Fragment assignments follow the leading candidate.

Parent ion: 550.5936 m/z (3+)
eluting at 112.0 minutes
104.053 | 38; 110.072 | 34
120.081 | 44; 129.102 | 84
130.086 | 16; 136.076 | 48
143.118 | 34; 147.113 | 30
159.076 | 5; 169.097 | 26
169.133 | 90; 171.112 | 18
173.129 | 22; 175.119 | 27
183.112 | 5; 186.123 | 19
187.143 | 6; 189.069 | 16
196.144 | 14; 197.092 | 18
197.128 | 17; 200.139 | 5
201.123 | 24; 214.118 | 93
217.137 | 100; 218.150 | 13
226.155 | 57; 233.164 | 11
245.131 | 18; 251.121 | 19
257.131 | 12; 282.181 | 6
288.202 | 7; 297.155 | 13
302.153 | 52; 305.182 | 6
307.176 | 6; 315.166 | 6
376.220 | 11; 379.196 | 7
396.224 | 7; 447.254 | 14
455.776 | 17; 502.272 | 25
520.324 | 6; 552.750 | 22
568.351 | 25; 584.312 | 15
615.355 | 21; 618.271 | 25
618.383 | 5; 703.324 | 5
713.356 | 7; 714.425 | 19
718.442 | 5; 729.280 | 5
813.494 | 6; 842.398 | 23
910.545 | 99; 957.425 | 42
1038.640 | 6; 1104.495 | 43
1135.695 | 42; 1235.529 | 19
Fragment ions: 147.113 y(1) +K, 218.150 y(2) +A, 305.182 y(3) +S, 376.220 y(4) +A, 447.254 y(5) +A, 584.312 y(6) +H, 713.356 y(7) +E, 842.398 y(8) +E, 957.425 y(9) +D, 1104.495 y(10) +F, 552.750 y(10)++, 1235.529 y(11) +M, 618.271 y(11)++, 703.324 y(13)++ +GL, 245.131 b(2) +IM, 302.153 b(3) +G, 129.102 y(1)-H2O, 130.086 y(1)-NH3, 200.139 y(2)-H2O, 201.123 y(2)-NH3, 217.137 a(2), 104.053 imm. M, 110.072 imm. H, 120.081 imm. F
Candidate: IMGLMFDEEHAASAK (confidence 0.99)
Calculated mass: 1648.7589 Da
Bond coverage: 13 of 14
Measured neutral mass: 1648.759 Da

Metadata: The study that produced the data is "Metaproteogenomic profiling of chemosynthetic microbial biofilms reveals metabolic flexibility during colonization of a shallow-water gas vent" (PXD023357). Conditions of this sample: organism: microbial mat metagenome (Epsilon- and Gammaproteobacteria); material: filamentous microbial biofilm; setting: shallow-water marine gas vent, about 3 m depth; extract: total protein, Laemmli buffer and urea, in-gel trypsin digest; method: label-free nanoLC-MS/MS, C18, Q Exactive HF, data-dependent acquisition. Proteins were digested with trypsin.